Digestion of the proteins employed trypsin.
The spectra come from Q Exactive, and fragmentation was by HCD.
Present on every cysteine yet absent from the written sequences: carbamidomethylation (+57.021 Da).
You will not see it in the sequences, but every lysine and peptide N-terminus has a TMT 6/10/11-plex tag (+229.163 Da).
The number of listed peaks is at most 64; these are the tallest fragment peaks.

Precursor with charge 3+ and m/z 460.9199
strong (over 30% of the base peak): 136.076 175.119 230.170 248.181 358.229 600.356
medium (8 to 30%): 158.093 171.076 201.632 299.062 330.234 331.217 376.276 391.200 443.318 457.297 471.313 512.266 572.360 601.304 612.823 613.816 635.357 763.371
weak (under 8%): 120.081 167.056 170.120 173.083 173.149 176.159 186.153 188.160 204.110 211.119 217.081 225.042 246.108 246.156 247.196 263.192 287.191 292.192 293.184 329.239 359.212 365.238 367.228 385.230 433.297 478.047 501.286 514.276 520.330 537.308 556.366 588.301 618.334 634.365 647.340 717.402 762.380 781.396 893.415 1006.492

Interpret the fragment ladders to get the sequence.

The precursor's neutral mass is 1379.738 Da, given m/z 460.9199 and charge 3+.

y-ion ladder, read starting at the C-terminus, from H2O plus a proton (19.018):
y1 175.119: +156.101 = R
y2 331.217: +156.098 = R
y? 618.334: +287.117 = a gap that may be T + W (this step gives no order)
y? 781.396: +163.062 = Y
Gap between the last y ion and the whole peptide (MH+): 599.35 = an unresolved gap

The b ions, taken from the N-terminus, build up from a proton (1.007):
b1 358.229: +357.222 = Q with the terminal +229.16
b2 471.313: +113.084 = L/I
b3 600.356: +129.043 = E

These singly charged ions give only part of the sequence: QLEY<287.117>RR. Read L as L or I.

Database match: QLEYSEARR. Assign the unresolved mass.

- SEA: calculated 287.112, observed 287.117
Calculated mass 1379.736 Da; observed 1379.738 Da.

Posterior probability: 0.99
Peak identities: Imm-Y 136.076, y1-NH3 158.093, y1 175.119, y3++ 201.632, int. SE 217.081, intact tag 230.170, a1 330.234, y2 331.217, b1 358.229, y3-NH3 385.230, y6++ 391.200, a2 443.318, b2 471.313, y8++ 512.266, y4-NH3 514.276, a3 572.360, b3 600.356, y5-NH3 601.304, y5 618.334, y6 781.396, y7-NH3 893.415, y8-NH3 1006.492